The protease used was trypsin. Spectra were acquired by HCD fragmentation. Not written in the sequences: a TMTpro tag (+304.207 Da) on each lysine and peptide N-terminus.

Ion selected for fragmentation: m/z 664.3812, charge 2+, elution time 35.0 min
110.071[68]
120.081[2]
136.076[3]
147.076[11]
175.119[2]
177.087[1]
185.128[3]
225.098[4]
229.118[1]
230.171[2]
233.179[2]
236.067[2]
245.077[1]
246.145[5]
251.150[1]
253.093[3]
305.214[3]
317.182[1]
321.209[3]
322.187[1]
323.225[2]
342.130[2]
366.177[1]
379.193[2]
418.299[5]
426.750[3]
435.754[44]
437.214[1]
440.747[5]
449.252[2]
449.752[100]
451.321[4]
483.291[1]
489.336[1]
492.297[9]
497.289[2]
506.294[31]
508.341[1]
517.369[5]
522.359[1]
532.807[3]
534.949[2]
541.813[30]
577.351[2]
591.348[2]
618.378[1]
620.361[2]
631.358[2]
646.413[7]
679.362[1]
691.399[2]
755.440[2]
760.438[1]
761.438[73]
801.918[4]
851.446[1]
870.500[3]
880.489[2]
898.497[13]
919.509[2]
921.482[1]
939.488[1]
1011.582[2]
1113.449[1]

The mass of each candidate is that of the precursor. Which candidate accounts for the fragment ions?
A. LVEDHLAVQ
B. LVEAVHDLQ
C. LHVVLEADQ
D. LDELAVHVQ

A

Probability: 99%
Fragment matches:
* 147.08 = y1
* 246.15 = y2
* 317.18 = y3
* 418.30 = b1
* 517.37 = b2
* 646.41 = b3
* 761.44 = b4
* 898.50 = b5
* 449.75 = b5²⁺
* 1011.58 = b6
* 506.29 = b6²⁺
* 541.81 = b7²⁺
* 591.35 = b8²⁺
* 229.12 = y2-NH3
* 880.49 = b5-H2O
* 440.75 = b5-H2O²⁺
* 497.29 = b6-H2O²⁺
* 532.81 = b7-H2O²⁺
* 870.50 = a5
* 185.13 = internal LA
* 225.10 = internal DH-CO
* 245.08 = internal ED
* 251.15 = internal HL
* 253.09 = internal DH
* 322.19 = internal HLA
* 366.18 = internal DHL
* 437.21 = internal DHLA
* 110.07 = immonium H
* 305.21 = whole tag